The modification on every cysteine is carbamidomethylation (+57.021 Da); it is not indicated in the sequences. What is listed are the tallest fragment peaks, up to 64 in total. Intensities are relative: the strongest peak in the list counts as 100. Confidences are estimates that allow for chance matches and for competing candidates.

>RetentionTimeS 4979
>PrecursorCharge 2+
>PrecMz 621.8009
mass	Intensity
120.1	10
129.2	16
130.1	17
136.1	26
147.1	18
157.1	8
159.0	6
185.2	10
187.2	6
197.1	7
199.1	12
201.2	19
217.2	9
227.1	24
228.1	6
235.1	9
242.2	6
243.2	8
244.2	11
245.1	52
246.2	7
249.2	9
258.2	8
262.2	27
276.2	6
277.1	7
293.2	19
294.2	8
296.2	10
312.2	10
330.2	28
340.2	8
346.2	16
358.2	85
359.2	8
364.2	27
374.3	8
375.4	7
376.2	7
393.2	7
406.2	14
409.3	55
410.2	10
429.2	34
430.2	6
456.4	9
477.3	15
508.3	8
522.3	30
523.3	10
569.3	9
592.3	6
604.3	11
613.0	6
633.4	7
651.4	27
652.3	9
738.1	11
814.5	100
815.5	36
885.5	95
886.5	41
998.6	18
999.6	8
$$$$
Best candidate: [Formyl]-SELAYEIFDK
How sure: 0.80
Close rivals: S[Formyl]ELAYEIFDK (confidence 0.05)
The site of the modification is ambiguous.
Protein match: Myomesin-2 (MYOM2, P54296) | Protein positions: 1020-1029 | Taxon: Homo sapiens
Annotation (top candidate): 147.1 is y1, 262.2 is y2, 409.3 is y3, 522.3 is y4, 651.4 is y5, 814.5 is y6, 885.5 is y7, 998.6 is y8, 245.1 is b2, 358.2 is b3, 429.2 is b4, 592.3 is b5, 129.2 is y1-H2O, 130.1 is y1-NH3, 244.2 is y2-H2O, 633.4 is y5-H2O, 227.1 is b2-H2O, 340.2 is b3-H2O, 217.2 is a2, 330.2 is a3, 613.0 is precursor-H2O(2+), 120.1 is imm F, 136.1 is imm Y, 359.2 is b3 13C, 410.2 is y3 13C, 430.2 is b4 13C, 523.3 is y4 13C, 652.3 is y5 13C, 815.5 is y6 13C, 886.5 is y7 13C, 999.6 is y8 13C

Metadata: The biological source of the sample is Homo sapiens. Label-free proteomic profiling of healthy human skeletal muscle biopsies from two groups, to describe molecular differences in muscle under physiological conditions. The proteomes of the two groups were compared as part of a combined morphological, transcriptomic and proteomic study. Conditions of this sample: material: skeletal muscle biopsy; clinical group: healthy (no neuromuscular disorder); extract: whole tissue protein lysate, tryptic digest. The proteins underwent trypsin digestion. Instrument = Orbitrap Fusion Lumos; fragmentation = HCD. Fragments were measured at unit resolution, so match them within 0.5 m/z.